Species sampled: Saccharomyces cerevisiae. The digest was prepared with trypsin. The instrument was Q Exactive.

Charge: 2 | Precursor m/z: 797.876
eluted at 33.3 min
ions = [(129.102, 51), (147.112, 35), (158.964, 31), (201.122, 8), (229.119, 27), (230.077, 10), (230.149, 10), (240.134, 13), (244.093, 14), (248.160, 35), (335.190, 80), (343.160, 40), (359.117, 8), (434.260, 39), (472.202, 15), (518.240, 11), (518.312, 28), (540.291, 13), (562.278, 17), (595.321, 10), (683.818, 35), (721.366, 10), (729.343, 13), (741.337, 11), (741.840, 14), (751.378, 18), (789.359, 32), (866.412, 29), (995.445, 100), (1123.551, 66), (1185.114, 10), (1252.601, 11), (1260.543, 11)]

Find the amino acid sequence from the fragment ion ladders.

In neutral form, the 2+ precursor at m/z 797.876 has a mass of 1593.737 Da.

y ions read from the C-terminal end; the starting point is water plus a proton (19.018):
y1 147.112: +128.094 = K
y2 248.160: +101.048 = T
y3 335.190: +87.030 = S
y4 434.260: +99.070 = V
y? 751.378: +317.118 = a gap (could be M + W, in either order)
y? 866.412: +115.034 = D
y? 995.445: +129.033 = E
y? 1123.551: +128.106 = K
y? 1252.601: +129.050 = E
Whole peptide (MH+) minus the last y ion: 342.14 = a gap, not read here

Beginning at a proton (1.007), read the b ions from the N-terminus:
b2 229.119: +228.112 = a gap (could be D + L/I, or E + V, or M + P, in either order)
b3 343.160: +114.041 = N
b4 472.202: +129.042 = E
b6 729.343: +257.141 = a gap (could be E + K, or R + T, in either order)
b? 1260.543: +531.200 = a gap, not read here
From the final b ion to the full peptide (MH+, water subtracted): 316.19 = a gap, not read here

Sequence with mass gaps: [228.112 Da]NEKED[317.118 Da]VSTK.

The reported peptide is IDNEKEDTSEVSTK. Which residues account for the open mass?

228.112 Da is ID, whose residues add up to 228.111.
317.118 Da is TSE, whose residues add up to 317.122.
Whole peptide: calculated 1593.737 Da, measured 1593.737.

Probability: 99%
Peak labels: [(129.102, "y1-H2O"), (147.112, "y1"), (201.122, "a2"), (229.119, "b2"), (230.077, "DN internal"), (230.149, "y2-H2O"), (244.093, "NE internal"), (248.160, "y2"), (335.190, "y3"), (343.160, "b3"), (359.117, "DNE internal"), (434.260, "y4"), (472.202, "b4"), (562.278, "y10++"), (683.818, "y12++"), (729.343, "b6"), (741.337, "y13++"), (741.840, "y13++ 13C"), (751.378, "y7"), (789.359, "prec-NH3++"), (866.412, "y8"), (995.445, "y9"), (1123.551, "y10"), (1252.601, "y11"), (1260.543, "b11")]